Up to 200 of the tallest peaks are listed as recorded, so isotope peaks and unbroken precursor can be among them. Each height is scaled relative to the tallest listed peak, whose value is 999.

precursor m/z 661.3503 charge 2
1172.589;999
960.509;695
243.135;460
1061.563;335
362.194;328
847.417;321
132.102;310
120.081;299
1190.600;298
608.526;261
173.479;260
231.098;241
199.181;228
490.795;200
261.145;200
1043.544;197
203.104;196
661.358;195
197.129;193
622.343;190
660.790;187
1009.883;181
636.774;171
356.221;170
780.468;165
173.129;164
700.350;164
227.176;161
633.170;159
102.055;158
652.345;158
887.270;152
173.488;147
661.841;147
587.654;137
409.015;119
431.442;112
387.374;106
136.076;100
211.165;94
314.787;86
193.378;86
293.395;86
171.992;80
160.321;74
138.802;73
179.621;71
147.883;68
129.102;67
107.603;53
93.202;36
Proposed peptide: LLESEQFLTEL
P(correct): 99%
Calculated monoisotopic mass: 1320.6813 Da; Mass error: +3.6 ppm; Bond coverage: 7 of 10; Protein match: Signal recognition particle 14 kDa protein (SRP14, P37108); Residues: 3-13; Organism: Homo sapiens; Neutral mass: 1320.686 Da; Stretches of unproven order: S4-Q6
Interpreted peaks: imm(E) = 102.055, imm(F) = 120.081, y1 = 132.102, a2 = 199.181, int. TE-CO = 203.104, b2 = 227.176, int. TE = 231.098, y2-H2O = 243.135, y2 = 261.145, b3 = 356.221, y3 = 362.194, y5 = 622.343, precursor-H2O^2 = 652.345, b6 = 700.350, b7 = 847.417, b8 = 960.509, b9-H2O = 1043.544, b9 = 1061.563, b10-H2O = 1172.589, b10 = 1190.600

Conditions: Species: Homo sapiens. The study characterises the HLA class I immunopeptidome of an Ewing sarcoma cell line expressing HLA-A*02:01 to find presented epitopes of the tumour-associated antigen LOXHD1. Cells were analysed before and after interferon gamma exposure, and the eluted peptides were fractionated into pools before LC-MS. Experimental condition: run type: fraction series; strain: SK-N-MC expressing HLA-A*02:01; material: cells; health: Ewing sarcoma; treatment: untreated; extract: HLA class I peptides (bb7.2 immunoprecipitation); fraction: 6. Which protease was used? None; the peptides were measured undigested. For these measurements the instrument was Orbitrap Fusion.